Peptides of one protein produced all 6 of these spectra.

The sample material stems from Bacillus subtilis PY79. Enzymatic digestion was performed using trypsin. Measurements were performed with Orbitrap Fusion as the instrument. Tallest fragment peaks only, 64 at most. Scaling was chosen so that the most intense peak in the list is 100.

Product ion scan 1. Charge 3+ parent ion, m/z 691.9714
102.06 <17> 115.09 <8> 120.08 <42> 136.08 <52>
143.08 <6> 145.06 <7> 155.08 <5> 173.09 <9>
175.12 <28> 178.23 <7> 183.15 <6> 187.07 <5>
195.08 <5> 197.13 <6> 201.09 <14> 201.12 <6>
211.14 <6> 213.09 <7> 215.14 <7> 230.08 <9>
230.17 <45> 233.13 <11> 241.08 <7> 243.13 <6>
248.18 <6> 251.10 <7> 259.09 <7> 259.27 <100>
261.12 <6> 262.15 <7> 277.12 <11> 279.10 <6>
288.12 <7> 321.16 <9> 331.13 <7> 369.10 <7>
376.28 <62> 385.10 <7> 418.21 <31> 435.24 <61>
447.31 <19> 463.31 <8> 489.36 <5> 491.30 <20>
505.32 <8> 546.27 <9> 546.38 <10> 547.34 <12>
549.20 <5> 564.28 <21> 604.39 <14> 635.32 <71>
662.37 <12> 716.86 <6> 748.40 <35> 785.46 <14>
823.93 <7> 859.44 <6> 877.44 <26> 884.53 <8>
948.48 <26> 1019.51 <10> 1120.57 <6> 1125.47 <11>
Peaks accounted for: 175.12 (y1 +R), 435.24 (y3 +PY), 564.28 (y4 +E), 635.32 (y5 +A), 748.40 (y6 +I), 877.44 (y7 +E), 948.48 (y8 +A), 1019.51 (y9 +A), 1120.57 (y10 +T), 230.08 (b2 +DN), 549.20 (b5 +DGF), 321.16 (y2-NH3), 418.21 (y3-NH3), 546.27 (y4-H2O), 859.44 (y7-H2O), 385.10 (b4-NH3), 115.09 (int. AA-CO), 143.08 (int. AA), 155.08 (int. TA-H2O), 173.09 (int. TA), 201.09 (int. AE), 215.14 (int. EI-CO), 233.13 (int. PY-CO), 241.08 (int. EE-H2O), 243.13 (int. EI), 259.09 (int. EE), 261.12 (int. PY), 277.12 (int. FE), 102.06 (E immonium), 120.08 (F immonium), 136.08 (Y immonium)
Likeliest peptide: DNDGFFEETAAEIAEPYR, probability 0.99

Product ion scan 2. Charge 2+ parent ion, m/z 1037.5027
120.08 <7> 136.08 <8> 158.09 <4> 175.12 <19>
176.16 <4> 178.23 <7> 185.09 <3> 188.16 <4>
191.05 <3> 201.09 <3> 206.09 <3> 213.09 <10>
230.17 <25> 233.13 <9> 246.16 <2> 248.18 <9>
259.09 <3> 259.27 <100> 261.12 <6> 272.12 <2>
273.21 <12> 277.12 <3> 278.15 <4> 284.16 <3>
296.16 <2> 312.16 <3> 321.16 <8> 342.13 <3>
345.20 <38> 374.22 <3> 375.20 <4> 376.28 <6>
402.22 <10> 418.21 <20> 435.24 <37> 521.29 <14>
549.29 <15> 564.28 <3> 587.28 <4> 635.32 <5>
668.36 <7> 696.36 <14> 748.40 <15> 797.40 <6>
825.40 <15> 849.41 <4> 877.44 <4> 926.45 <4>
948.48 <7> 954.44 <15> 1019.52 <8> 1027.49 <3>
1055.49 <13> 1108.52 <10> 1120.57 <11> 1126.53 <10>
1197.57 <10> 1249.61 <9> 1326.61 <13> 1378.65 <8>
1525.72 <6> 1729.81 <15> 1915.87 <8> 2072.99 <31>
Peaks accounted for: 175.12 (y1 +R), 435.24 (y3 +PY), 564.28 (y4 +E), 635.32 (y5 +A), 748.40 (y6 +I), 877.44 (y7 +E), 948.48 (y8 +A), 1019.52 (y9 +A), 1120.57 (y10 +T), 1249.61 (y11 +E), 1378.65 (y12 +E), 1525.72 (y13 +F), 1729.81 (y15 +GF), 345.20 (b1 +[TMT6plex]-D), 402.22 (b2 +G), 549.29 (b3 +F), 696.36 (b4 +F), 825.40 (b5 +E), 954.44 (b6 +E), 1055.49 (b7 +T), 1126.53 (b8 +A), 1197.57 (b9 +A), 1326.61 (b10 +E), 158.09 (y1-NH3), 321.16 (y2-NH3), 418.21 (y3-NH3), 1108.52 (b8-H2O), 374.22 (a2), 521.29 (a3), 668.36 (a4), 797.40 (a5), 926.45 (a6), 1027.49 (a7), 201.09 (int. AE), 233.13 (int. PY-CO), 259.09 (int. EE), 261.12 (int. PY), 272.12 (int. AAE), 277.12 (int. FE), 120.08 (F immonium), 136.08 (Y immonium), 230.17 (tag ion)
Likeliest peptide: [TMT6plex]-DGFFEETAAEIAEPYR, probability 0.99

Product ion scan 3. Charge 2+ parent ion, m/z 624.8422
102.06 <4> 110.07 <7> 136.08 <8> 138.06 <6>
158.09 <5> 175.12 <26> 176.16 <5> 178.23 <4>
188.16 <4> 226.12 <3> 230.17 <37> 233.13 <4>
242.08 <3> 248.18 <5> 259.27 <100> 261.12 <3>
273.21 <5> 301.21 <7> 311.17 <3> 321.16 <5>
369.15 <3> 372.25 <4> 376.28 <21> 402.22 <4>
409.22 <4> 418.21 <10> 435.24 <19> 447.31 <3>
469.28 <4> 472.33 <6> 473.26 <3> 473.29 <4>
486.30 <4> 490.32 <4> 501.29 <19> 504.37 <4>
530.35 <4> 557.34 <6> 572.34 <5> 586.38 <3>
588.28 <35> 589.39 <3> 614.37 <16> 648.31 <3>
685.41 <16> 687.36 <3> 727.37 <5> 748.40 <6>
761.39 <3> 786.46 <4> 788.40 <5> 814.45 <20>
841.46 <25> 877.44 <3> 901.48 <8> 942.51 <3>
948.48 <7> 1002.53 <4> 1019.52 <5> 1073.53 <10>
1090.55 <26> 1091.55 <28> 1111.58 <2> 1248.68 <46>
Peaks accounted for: 175.12 (y1 +R), 435.24 (y3 +PY), 748.40 (y6 +IAE), 877.44 (y7 +E), 948.48 (y8 +A), 301.21 (b1 +[TMT6plex]-A), 372.25 (b2 +A), 501.29 (b3 +E), 614.37 (b4 +I), 685.41 (b5 +A), 814.45 (b6 +E), 158.09 (y1-NH3), 321.16 (y2-NH3), 418.21 (y3-NH3), 273.21 (a1), 473.29 (a3), 586.38 (a4), 786.46 (a6), 1248.68 (precursor), 102.06 (E immonium), 136.08 (Y immonium), 230.17 (tag ion)
Likeliest peptide: [TMT6plex]-AAEIAEPYR, probability 0.99

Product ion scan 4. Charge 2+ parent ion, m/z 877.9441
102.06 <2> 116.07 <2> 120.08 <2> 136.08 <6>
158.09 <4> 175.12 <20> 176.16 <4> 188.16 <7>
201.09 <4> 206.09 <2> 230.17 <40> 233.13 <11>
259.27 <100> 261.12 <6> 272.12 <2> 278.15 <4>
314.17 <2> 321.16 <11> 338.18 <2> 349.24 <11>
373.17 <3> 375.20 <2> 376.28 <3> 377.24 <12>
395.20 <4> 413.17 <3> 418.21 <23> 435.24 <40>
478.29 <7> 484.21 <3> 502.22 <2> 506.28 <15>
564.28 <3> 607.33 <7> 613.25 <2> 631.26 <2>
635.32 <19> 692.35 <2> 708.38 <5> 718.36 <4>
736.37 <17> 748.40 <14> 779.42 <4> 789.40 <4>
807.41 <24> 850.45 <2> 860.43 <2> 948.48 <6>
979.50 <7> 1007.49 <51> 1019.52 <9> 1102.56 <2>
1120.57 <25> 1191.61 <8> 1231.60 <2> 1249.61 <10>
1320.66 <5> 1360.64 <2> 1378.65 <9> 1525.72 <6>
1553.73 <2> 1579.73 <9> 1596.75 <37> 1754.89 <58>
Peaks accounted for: 175.12 (y1 +R), 338.18 (y2 +Y), 435.24 (y3 +P), 564.28 (y4 +E), 748.40 (y6 +IA), 948.48 (y8 +AE), 1019.52 (y9 +A), 1249.61 (y11 +ET), 1378.65 (y12 +E), 377.24 (b1 +[TMT6plex]-F), 506.28 (b2 +E), 635.32 (b3 +E), 736.37 (b4 +T), 807.41 (b5 +A), 1007.49 (b7 +AE), 1120.57 (b8 +I), 1191.61 (b9 +A), 1320.66 (b10 +E), 158.09 (y1-NH3), 321.16 (y2-NH3), 418.21 (y3-NH3), 1231.60 (y11-H2O), 1360.64 (y12-H2O), 718.36 (b4-H2O), 789.40 (b5-H2O), 860.43 (b6-H2O), 1102.56 (b8-H2O), 349.24 (a1), 478.29 (a2), 607.33 (a3), 708.38 (a4), 779.42 (a5), 979.50 (a7), 1754.89 (precursor), 201.09 (int. AE), 233.13 (int. PY-CO), 261.12 (int. PY), 272.12 (int. AAE), 314.17 (int. AEI), 373.17 (int. ETAA), 102.06 (E immonium), 120.08 (F immonium), 136.08 (Y immonium), 230.17 (tag ion)
Likeliest peptide: [TMT6plex]-FEETAAEIAEPYR, probability 0.99

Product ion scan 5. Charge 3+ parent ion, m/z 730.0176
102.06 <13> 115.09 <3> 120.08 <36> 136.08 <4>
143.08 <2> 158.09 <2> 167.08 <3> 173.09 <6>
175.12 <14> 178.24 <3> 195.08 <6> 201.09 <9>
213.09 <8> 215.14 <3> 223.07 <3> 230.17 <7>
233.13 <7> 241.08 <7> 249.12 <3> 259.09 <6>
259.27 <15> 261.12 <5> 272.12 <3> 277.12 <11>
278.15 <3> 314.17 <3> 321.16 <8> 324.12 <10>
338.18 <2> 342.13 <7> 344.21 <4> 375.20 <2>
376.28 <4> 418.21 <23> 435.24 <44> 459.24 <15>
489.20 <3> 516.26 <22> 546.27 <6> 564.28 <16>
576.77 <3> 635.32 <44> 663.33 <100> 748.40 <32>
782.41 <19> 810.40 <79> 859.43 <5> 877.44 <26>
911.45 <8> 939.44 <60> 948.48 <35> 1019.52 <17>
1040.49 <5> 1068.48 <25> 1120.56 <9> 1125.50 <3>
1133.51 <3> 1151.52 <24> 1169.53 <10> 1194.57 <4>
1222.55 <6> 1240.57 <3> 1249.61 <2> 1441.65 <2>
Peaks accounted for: 175.12 (y1 +R), 338.18 (y2 +Y), 435.24 (y3 +P), 564.28 (y4 +E), 748.40 (y6 +IA), 877.44 (y7 +E), 948.48 (y8 +A), 1019.52 (y9 +A), 1120.56 (y10 +T), 1249.61 (y11 +E), 344.21 (b1 +[TMT6plex]-N), 459.24 (b2 +D), 516.26 (b3 +G), 663.33 (b4 +F), 810.40 (b5 +F), 939.44 (b6 +E), 1068.48 (b7 +E), 1169.53 (b8 +T), 1240.57 (b9 +A), 158.09 (y1-NH3), 321.16 (y2-NH3), 418.21 (y3-NH3), 546.27 (y4-H2O), 859.43 (y7-H2O), 1151.52 (b8-H2O), 1222.55 (b9-H2O), 782.41 (a5), 911.45 (a6), 1040.49 (a7), 115.09 (int. AA-CO), 143.08 (int. AA), 173.09 (int. TA), 201.09 (int. AE), 233.13 (int. PY-CO), 241.08 (int. EE-H2O), 249.12 (int. FE-CO), 259.09 (int. EE), 261.12 (int. PY), 272.12 (int. AAE), 277.12 (int. FE), 314.17 (int. AEI), 102.06 (E immonium), 120.08 (F immonium), 136.08 (Y immonium), 230.17 (tag ion)
Likeliest peptide: [TMT6plex]-NDGFFEETAAEIAEPYR, probability 0.99

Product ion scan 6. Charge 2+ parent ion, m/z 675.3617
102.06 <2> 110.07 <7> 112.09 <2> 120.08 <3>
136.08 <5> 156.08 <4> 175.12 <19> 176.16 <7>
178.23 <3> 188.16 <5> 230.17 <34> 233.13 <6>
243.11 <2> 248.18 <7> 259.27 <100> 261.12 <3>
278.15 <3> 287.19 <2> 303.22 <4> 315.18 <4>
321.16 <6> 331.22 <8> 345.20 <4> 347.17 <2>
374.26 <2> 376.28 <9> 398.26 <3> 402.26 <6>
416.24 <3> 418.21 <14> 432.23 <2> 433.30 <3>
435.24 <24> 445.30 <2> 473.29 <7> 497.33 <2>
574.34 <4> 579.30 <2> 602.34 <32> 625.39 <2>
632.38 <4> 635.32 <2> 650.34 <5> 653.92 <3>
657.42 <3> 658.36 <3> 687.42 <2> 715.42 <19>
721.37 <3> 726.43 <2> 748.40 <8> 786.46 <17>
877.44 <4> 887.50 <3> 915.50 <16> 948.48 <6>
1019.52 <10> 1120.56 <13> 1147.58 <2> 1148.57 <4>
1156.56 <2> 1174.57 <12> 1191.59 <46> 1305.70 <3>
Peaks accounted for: 175.12 (y1 +R), 435.24 (y3 +PY), 635.32 (y5 +AE), 748.40 (y6 +I), 877.44 (y7 +E), 948.48 (y8 +A), 1019.52 (y9 +A), 331.22 (b1 +[TMT6plex]-T), 402.26 (b2 +A), 473.29 (b3 +A), 602.34 (b4 +E), 715.42 (b5 +I), 786.46 (b6 +A), 915.50 (b7 +E), 321.16 (y2-NH3), 418.21 (y3-NH3), 303.22 (a1), 374.26 (a2), 445.30 (a3), 574.34 (a4), 687.42 (a5), 887.50 (a7), 102.06 (E immonium), 112.09 (R-NH3 immonium), 136.08 (Y immonium), 230.17 (tag ion)
Likeliest peptide: [TMT6plex]-TAAEIAEPYR, probability 0.90

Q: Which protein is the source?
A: Uncharacterized protein YqfX (yqfX, P54481).

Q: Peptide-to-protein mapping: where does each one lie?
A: DNDGFFEETAAEIAEPYR (29-46), NDGFFEETAAEIAEPYR (30-46), DGFFEETAAEIAEPYR (31-46), FEETAAEIAEPYR (34-46), TAAEIAEPYR (37-46), AAEIAEPYR (38-46).

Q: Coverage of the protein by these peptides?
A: 18 out of 129 residues (14%).